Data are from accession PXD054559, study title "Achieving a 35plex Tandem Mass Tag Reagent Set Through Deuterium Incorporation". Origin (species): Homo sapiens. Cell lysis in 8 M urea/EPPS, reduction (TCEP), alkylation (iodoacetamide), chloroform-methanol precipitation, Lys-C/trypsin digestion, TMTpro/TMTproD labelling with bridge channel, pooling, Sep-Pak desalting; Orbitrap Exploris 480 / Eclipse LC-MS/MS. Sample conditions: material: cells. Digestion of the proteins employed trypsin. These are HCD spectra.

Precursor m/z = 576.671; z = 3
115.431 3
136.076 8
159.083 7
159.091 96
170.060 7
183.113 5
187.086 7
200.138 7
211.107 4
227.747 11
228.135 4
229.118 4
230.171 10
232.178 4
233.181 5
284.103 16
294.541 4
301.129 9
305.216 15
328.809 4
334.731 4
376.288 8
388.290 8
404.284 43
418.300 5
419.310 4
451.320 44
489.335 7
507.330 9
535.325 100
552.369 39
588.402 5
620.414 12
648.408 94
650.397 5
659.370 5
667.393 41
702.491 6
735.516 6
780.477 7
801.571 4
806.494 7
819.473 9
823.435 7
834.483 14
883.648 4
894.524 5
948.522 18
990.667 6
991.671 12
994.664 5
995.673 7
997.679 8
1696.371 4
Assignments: {"451.32": "y1 +K[TMTpro]", "552.37": "y2 +T", "667.39": "y3 +D", "780.48": "y4 +L", "894.52": "y5 +N", "404.28": "b1 +[TMTpro]-V", "535.33": "b2 +M", "648.41": "b3 +I", "834.48": "b4 +W", "948.52": "b5 +N", "376.29": "a1", "507.33": "a2", "620.41": "a3", "806.49": "a4", "200.14": "internal NL-CO", "228.14": "internal NL", "229.12": "internal LD", "301.13": "internal WN", "159.09": "imm(W)", "305.22": "tag ion"}
Hits: {"[TMTpro]-VMIWNLDTK[TMTpro]": 0.99}
Mods: a TMTpro tag on the N-terminus and a TMTpro tag on K9 | Formula: C67[13C]14H132N14[15N]4O20S | Intensity explained: 73% | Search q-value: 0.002 | Organism: Homo sapiens | Observed mass: 1726.991 Da | Stretches of unproven order: none